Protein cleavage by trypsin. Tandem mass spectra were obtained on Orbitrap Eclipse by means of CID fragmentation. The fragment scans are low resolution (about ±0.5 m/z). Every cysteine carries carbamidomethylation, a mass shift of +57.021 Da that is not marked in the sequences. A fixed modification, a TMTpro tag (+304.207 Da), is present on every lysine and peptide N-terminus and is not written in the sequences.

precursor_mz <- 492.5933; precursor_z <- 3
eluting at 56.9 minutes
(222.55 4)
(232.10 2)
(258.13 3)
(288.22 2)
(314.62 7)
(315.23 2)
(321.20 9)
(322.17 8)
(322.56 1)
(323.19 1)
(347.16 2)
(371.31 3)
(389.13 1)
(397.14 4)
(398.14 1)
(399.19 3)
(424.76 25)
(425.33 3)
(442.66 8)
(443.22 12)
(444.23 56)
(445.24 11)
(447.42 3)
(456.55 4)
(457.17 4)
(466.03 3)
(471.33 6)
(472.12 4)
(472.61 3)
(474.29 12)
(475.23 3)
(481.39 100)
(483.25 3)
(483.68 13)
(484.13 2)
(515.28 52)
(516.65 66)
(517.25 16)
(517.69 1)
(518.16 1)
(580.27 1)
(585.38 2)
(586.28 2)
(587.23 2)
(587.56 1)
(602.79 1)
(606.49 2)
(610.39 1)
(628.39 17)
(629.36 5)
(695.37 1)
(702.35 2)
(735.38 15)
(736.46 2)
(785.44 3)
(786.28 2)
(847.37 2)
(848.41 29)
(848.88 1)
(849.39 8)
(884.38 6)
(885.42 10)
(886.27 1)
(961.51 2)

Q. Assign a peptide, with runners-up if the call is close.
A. EGDELIAPDGR
Probability: 0.99

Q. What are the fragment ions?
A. 258.13 is y(5) 2+, 314.62 is y(6) 2+, 347.16 is y(3), 371.31 is y(7) 2+, 424.76 is b(5) 2+, 444.23 is y(4), 445.24 is y(4) isotope, 474.29 is b(2)-NH3, 475.23 is b(2)-NH3 isotope, 481.39 is b(6) 2+, 515.28 is y(5), 516.65 is b(7) 2+, 628.39 is y(6), 629.36 is y(6) isotope, 735.38 is b(4), 736.46 is b(4) isotope, 848.41 is b(5), 961.51 is b(6)

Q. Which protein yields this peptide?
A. 2-hydroxyhepta-2,4-diene-1,7-dioate isomerase (KY5_2588c, A0A291Q7V5), residues 25 to 35.

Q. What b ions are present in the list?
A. b4, b5, b6 and b7.

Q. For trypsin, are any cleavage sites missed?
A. It has none.

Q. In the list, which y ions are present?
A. y3, y4, y5, y6 and y7.